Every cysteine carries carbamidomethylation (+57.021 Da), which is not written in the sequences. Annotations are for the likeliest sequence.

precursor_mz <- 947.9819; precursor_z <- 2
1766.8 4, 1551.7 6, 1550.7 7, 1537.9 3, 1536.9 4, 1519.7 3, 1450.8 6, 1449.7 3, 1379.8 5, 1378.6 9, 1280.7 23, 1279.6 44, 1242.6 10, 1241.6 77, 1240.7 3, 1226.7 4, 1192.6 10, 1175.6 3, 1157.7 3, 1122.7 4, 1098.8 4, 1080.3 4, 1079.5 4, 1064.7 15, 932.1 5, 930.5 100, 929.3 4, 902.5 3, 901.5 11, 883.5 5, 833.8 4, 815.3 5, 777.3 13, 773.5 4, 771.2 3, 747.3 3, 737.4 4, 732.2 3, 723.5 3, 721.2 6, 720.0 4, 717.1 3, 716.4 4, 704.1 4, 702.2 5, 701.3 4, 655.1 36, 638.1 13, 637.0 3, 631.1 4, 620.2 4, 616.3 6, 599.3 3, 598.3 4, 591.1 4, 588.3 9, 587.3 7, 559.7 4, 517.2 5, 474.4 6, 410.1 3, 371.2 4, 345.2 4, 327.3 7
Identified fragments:
mz,ion
345.2,y3
587.3,y5
773.5,y7
901.5,y8
1064.7,y9
1192.6,y10
1279.6,y11
1378.6,y12
1449.7,y13
1766.8,y16
517.2,b5
616.3,b6
655.1,b12²⁺
1550.7,b14
883.5,y8-H2O
1175.6,y10-NH3
1519.7,y14-NH3
598.3,b6-H2O
588.3,a6
902.5,y8+i
1280.7,y11+i
1551.7,b14+i
Match: KTESAVSQM(+31.99)QSVIELGR
Assignment confidence: fairly confident
Mods: dioxidation on M9 | Theoretical neutral mass: 1893.9466 Da | Precursor error: +1.4 ppm | Matched intensity: 38% | Bond coverage: 10 of 16 | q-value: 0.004 | Source protein: Isoleucine--tRNA ligase, cytoplasmic (IARS1, P41252) | Protein positions: 817-833 | Organism: Homo sapiens | Residues the ladder does not order: T2-S4, S11-V12, I13-E14, L15-R17

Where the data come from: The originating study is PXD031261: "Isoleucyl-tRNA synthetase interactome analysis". The sample analysed here came from Homo sapiens. Experimental condition: strain: HEK293T; material: cells; extract: anti-Flag affinity purification eluate, in-gel tryptic digest. Proteolytic enzyme: trypsin. Which instrument and fragmentation? Orbitrap Fusion Lumos and CID. Fragment m/z values are accurate only to about 0.5.